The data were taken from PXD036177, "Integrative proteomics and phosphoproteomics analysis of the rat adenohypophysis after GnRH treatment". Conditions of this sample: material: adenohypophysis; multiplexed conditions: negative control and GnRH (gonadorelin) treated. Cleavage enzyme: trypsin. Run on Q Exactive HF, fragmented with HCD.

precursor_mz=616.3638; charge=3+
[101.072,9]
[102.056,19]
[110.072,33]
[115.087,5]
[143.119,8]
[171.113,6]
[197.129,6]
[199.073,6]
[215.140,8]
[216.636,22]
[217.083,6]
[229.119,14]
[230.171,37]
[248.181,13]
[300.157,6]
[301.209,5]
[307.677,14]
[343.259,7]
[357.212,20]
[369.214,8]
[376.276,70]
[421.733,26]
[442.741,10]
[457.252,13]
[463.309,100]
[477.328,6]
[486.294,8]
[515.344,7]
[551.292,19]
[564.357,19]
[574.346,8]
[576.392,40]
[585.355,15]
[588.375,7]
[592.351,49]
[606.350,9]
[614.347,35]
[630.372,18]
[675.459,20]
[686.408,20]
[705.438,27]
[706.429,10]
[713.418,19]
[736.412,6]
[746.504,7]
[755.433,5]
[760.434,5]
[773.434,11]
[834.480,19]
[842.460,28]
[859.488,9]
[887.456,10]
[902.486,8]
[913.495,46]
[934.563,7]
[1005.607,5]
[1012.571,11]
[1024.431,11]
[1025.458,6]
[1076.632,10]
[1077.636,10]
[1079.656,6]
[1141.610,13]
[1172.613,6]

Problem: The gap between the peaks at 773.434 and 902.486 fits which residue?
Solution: With a residue mass of 129.043, glutamate (E) matches the gap of 129.052.

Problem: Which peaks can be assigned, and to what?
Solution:
* 376.276 = y1+
* 463.309 = y2+
* 576.392 = y3+
* 675.459 = y4+
* 746.504 = y5+
* 585.355 = b4+
* 686.408 = b5+
* 773.434 = b6+
* 902.486 = b7+
* 1172.613 = b10+
* 736.412 = y13-H2O++
* 755.433 = b6-H2O+
* 101.072 = immonium Q
* 102.056 = immonium E
* 230.171 = tag ion

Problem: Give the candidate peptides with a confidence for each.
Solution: (tmt)-QGGITSEQAAVISK(tmt), firm

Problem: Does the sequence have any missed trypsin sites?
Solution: It has none.

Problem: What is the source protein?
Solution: COMM domain-containing protein 1 (Commd1, A0ABK0LU39), residues 82 to 95; it is shared, with other genes numbering 1.